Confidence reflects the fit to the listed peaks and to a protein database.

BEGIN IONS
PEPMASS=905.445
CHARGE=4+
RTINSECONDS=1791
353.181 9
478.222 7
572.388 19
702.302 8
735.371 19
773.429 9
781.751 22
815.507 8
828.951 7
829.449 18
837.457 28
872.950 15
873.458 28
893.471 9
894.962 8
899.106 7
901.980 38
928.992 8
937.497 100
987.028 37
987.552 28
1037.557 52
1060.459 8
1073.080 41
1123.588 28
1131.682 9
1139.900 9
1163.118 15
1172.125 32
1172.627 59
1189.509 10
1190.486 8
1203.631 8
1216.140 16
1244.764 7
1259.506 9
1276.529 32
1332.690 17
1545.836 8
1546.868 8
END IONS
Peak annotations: 572.388 y5, 815.507 y7 +KD, 1131.682 y10 +TSK, 1244.764 y11 +I, 1545.836 y14 +GED, 773.429 y14 2+, 837.457 y15 2+ +Q, 901.980 y16 2+ +E, 937.497 y17 2+ +A, 987.028 y18 2+ +V, 1037.557 y19 2+ +T, 1073.080 y20 2+ +A, 1123.588 y21 2+ +T, 1172.125 y22 2+ +P, 781.751 y22 3+, 1060.459 b10, 1189.509 b11 +E, 1276.529 b12 +S, 828.951 y15-NH3 2+, 893.471 y16-NH3 2+, 928.992 y17-NH3 2+, 1163.118 y22-H2O 2+, 1259.506 b12-NH3, 1172.627 y22 2+ isotope
Proposed sequence: TTDEGAKNNEESPTATVAEQGEDITSKKDRGVLK - 90%
Molecular formula: C148H248N44O61; Calculated mass: 3617.7657 Da; Explained intensity: 74%; Bonds covered: 15 of 33; Protein: Peptidyl-prolyl cis-trans isomerase FKBP5 (FKBP5, Q13451); Taxon: Homo sapiens; Precursor neutral mass: 3617.751 Da

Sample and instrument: The material is from Homo sapiens. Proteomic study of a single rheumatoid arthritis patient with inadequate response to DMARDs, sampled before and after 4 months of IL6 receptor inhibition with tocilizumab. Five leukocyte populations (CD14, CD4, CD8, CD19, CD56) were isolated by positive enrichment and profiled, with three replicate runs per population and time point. Recorded for this sample: clinical group: rheumatoid arthritis; material: CD14+ monocytes; method: LC-MS/MS Q Exactive. Cleavage enzyme: trypsin. These are HCD spectra.